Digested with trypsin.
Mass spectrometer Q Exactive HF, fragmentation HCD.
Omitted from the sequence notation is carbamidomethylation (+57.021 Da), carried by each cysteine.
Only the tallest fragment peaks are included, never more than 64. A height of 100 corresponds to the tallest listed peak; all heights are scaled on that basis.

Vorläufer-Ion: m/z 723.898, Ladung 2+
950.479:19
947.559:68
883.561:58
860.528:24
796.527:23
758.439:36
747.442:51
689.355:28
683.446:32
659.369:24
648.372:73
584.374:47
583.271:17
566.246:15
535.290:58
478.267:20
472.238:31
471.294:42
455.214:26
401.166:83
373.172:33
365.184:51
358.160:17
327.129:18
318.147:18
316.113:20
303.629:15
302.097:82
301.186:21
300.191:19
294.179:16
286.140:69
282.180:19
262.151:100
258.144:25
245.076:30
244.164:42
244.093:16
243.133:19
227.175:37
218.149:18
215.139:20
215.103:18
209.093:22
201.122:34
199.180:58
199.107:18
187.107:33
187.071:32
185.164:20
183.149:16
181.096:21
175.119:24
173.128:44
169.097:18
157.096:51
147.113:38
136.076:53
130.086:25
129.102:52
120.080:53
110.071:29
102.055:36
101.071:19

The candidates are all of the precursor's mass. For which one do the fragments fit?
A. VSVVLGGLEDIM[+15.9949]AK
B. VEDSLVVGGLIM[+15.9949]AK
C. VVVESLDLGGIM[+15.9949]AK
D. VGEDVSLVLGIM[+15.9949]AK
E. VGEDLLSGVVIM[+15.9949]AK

D (VGEDVSLVLGIM[+15.9949]AK).

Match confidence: confident
Ions assigned:
* 102.055 = imm. E
* 129.102 = a2
* 130.086 = y1-NH3
* 147.113 = y1
* 157.096 = b2
* 201.122 = y2-NH3
* 218.149 = y2
* 258.144 = a3
* 282.180 = int. VSL-H2O
* 286.140 = b3
* 300.191 = int. VSL
* 301.186 = y3-CH4SO
* 302.097 = int. GED
* 318.147 = int. GIM[+15.9949]
* 365.184 = y3
* 373.172 = a4
* 401.166 = b4
* 471.294 = y5-CH4SO
* 478.267 = y4
* 535.290 = y5
* 584.374 = y6-CH4SO
* 648.372 = y6
* 683.446 = y7-CH4SO
* 747.442 = y7
* 796.527 = y8-CH4SO
* 860.528 = y8
* 883.561 = y9-CH4SO
* 947.559 = y9